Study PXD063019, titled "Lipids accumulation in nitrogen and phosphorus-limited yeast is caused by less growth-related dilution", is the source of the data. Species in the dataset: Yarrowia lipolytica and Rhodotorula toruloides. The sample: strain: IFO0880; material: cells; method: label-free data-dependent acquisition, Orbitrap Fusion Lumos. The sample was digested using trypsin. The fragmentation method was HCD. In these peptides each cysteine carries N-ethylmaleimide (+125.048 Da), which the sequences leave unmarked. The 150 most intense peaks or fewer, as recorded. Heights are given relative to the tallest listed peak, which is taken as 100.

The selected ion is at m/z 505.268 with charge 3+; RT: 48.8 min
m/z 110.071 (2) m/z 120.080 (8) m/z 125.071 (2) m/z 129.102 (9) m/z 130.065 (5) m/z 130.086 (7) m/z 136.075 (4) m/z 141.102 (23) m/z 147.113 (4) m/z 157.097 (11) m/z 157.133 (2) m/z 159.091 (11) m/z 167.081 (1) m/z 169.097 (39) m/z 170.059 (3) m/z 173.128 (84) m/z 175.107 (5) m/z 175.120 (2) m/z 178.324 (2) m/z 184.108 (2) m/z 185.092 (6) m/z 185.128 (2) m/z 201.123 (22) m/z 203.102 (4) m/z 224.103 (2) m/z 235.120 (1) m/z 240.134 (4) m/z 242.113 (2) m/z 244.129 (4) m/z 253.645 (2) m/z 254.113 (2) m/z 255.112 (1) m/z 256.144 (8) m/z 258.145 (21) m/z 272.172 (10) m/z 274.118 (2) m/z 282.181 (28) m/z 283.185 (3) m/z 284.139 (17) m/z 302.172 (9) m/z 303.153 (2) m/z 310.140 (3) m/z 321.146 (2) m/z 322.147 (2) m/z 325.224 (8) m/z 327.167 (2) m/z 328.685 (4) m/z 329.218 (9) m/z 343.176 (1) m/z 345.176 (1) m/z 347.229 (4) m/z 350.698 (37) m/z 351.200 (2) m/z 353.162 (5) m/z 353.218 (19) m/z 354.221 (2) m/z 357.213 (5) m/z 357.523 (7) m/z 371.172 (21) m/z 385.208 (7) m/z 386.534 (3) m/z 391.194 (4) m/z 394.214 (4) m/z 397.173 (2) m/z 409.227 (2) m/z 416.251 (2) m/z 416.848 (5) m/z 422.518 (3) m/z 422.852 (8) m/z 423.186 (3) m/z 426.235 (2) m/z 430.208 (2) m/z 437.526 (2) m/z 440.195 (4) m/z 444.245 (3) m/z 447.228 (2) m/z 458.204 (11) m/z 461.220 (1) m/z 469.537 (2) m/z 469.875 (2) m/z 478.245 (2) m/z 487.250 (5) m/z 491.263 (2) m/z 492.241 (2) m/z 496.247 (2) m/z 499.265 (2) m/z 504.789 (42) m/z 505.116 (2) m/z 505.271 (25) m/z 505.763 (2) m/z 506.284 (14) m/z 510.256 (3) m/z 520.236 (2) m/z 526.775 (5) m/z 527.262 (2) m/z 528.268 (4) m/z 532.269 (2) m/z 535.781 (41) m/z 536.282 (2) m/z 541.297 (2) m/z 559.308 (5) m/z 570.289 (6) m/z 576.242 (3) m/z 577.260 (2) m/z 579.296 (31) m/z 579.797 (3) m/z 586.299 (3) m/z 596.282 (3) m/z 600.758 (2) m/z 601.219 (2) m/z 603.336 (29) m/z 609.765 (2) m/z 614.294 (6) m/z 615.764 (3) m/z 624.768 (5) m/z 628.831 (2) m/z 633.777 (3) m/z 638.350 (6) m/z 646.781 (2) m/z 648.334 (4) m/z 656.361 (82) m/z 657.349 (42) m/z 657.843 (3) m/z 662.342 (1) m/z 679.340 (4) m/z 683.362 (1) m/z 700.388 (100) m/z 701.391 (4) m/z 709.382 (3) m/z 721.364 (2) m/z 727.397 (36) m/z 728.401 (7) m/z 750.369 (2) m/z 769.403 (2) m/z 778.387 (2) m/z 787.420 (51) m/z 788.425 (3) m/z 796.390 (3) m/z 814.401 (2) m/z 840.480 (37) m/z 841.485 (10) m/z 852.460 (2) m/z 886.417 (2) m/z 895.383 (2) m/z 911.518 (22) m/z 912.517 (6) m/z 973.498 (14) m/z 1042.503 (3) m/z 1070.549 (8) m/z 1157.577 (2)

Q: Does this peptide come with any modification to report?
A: The answer is no.

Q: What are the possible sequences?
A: SLGVSPWSPPPHPR, 99%

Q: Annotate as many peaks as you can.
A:
| m/z | ion |
|---|---|
| 110.071 | immonium H |
| 129.102 | int(GV-CO) |
| 157.097 | int(GV) |
| 159.091 | immonium W |
| 167.081 | int(SP-H2O) |
| 173.128 | a2+ |
| 175.120 | y1+ |
| 185.092 | int(SP) |
| 201.123 | b2+ |
| 235.120 | int(PH) |
| 240.134 | b3-H2O+ |
| 244.129 | int(GVS) |
| 253.645 | y4++ |
| 256.144 | int(PW-CO) |
| 258.145 | b3+ |
| 272.172 | y2+ |
| 274.118 | int(WS) |
| 284.139 | int(PW) |
| 302.172 | y5++ |
| 329.218 | a4+ |
| 350.698 | y6++ |
| 351.200 | y6++ M+1 |
| 353.162 | int(SPW-H2O) |
| 357.213 | b4+ |
| 371.172 | int(SPW) |
| 385.208 | y7-H2O++ |
| 394.214 | y7++ |
| 409.227 | y3+ |
| 416.251 | a5+ |
| 426.235 | b5-H2O+ |
| 444.245 | b5+ |
| 458.204 | int(SPWS) |
| 478.245 | y8-H2O++ |
| 487.250 | y8++ |
| 499.265 | p-H2O+++ |
| 505.271 | p+++ |
| 526.775 | y9-H2O++ |
| 527.262 | y9-NH3++ |
| 535.781 | y9++ |
| 536.282 | y9++ M+1 |
| 541.297 | b6+ |
| 570.289 | y10-H2O++ |
| 579.296 | y10++ |
| 579.797 | y10++ M+1 |
| 603.336 | y5+ |
| 628.831 | y11++ |
| 648.334 | y12-H2O++ |
| 683.362 | y6-NH3+ |
| 700.388 | y6+ |
| 701.391 | y6+ M+1 |
| 769.403 | y7-H2O+ |
| 787.420 | y7+ |
| 788.425 | y7+ M+1 |
| 973.498 | y8+ |
| 1070.549 | y9+ |
| 1157.577 | y10+ |

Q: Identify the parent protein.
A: RHTO0S14e04632g1_1 (RHTO0S_14e04632g, A0A061BKI0, Rhodotorula toruloides), residues 323 to 336; the same sequence is also encoded elsewhere (other genes: 3).